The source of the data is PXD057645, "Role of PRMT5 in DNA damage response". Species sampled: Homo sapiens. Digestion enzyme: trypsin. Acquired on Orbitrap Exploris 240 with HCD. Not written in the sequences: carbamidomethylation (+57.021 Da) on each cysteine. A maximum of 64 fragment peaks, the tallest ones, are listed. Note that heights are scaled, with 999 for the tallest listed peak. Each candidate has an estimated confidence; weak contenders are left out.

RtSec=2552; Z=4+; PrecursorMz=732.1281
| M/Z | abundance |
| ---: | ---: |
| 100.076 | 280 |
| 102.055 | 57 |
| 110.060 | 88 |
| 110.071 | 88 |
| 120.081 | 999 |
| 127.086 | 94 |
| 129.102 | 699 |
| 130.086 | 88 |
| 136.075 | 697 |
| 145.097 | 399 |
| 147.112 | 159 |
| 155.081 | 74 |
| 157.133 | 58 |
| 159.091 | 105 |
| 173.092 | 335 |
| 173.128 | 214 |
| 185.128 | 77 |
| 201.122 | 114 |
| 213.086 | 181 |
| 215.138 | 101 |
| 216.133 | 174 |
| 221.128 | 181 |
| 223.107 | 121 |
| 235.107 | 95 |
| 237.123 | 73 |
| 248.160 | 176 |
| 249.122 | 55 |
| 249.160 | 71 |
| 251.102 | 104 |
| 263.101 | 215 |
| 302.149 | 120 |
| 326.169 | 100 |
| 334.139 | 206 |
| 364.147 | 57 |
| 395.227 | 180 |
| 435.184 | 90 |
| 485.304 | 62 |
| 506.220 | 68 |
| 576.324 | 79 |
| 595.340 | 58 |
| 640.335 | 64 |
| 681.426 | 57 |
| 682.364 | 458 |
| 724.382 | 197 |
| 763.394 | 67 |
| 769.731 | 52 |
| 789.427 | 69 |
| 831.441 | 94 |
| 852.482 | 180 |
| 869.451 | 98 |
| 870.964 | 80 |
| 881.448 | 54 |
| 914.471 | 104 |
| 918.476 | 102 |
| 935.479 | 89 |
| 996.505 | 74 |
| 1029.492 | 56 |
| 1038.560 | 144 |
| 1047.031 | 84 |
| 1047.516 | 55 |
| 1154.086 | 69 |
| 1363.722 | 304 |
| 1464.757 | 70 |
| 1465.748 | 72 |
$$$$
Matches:
1. ATFDAISKTYSYLTPDLWKETVFTK: very high, 99%
Mods: none | Intensity explained: 86% | Backbone bonds with an ion: 19 of 24 | Protein match: Small ribosomal subunit protein uS5 (RPS2, P15880) | Position in protein: 239-263
Fragment annotation: 147.112: y1, 248.160: y2, 395.227: y3, 595.340: y5, 724.382: y6, 852.482: y7, 1038.560: y8, 576.324: y9^2, 1363.722: y11, 682.364: y11^2, 1464.757: y12, 789.427: y13^2, 870.964: y14^2, 914.471: y15^2, 1154.086: y19^2, 769.731: y19^3, 869.451: y22^3, 918.476: y23^3, 173.092: b2, 435.184: b4, 506.220: b5, 935.479: b9, 129.102: y1-18, 130.086: y1-17, 155.081: b2-18, 302.149: b3-18, 145.097: a2, 157.133: internal AI-28, 173.128: internal IS-28, 185.128: internal AI, 201.122: internal IS, 213.086: internal PD, 215.138: internal LT, 216.133: internal SK, 221.128: internal TF-28, 223.107: internal YS-28, 235.107: internal FD-28, 249.122: internal TF, 251.102: internal YS, 263.101: internal FD, 326.169: internal PDL, 334.139: internal FDA, 364.147: internal TFD, 102.055: imm E, 120.081: imm F, 136.075: imm Y, 159.091: imm W, 1465.748: y12 13C